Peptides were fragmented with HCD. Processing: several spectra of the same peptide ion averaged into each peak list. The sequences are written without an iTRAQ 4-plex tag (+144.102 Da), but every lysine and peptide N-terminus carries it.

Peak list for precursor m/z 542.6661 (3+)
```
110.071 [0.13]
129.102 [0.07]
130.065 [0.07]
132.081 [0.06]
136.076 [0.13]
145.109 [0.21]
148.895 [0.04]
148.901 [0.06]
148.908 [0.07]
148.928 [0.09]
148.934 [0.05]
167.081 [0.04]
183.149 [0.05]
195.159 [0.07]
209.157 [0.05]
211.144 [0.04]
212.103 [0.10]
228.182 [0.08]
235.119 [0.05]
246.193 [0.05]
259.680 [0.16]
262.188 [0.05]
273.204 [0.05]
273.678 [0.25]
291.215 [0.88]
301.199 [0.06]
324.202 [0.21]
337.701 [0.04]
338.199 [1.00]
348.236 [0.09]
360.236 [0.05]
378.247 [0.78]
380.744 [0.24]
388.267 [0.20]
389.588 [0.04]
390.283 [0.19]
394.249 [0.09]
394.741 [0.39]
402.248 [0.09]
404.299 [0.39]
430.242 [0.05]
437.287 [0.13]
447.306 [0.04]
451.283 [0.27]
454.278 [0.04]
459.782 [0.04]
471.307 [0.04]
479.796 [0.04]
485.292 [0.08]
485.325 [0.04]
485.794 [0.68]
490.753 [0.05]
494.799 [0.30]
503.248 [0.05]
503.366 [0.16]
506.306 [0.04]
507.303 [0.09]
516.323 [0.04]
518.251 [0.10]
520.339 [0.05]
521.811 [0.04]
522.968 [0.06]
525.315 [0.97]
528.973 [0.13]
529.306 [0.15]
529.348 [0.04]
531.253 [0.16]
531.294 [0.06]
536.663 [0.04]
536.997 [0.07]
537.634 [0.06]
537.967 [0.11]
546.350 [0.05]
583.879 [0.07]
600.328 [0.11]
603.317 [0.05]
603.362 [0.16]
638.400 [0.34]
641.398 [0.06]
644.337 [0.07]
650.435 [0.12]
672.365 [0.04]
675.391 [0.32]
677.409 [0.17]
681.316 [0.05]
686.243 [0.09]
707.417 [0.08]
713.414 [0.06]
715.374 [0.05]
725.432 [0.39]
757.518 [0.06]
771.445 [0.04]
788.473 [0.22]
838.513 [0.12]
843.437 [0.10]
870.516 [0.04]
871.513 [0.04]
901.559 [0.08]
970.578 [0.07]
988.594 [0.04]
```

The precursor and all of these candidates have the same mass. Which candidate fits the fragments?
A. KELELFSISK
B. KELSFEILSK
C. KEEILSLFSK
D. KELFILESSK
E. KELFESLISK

Option C.

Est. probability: 99%
Fragment matches: 291.215 -> y1; 378.247 -> y2; 525.315 -> y3; 638.400 -> y4; 725.432 -> y5; 838.513 -> y6; 209.157 -> b1²⁺; 546.350 -> b2; 273.678 -> b2²⁺; 675.391 -> b3; 338.199 -> b3²⁺; 788.473 -> b4; 394.741 -> b4²⁺; 901.559 -> b5; 451.283 -> b5²⁺; 988.594 -> b6; 494.799 -> b6²⁺; 273.204 -> y1-H2O; 360.236 -> y2-H2O; 507.303 -> y3-H2O; 707.417 -> y5-H2O; 771.445 -> b4-NH3; 970.578 -> b6-H2O; 485.794 -> b6-H2O²⁺; 536.663 -> prec-H2O³⁺; 145.109 -> tag ion; 536.997 -> prec-H2O³⁺ M+1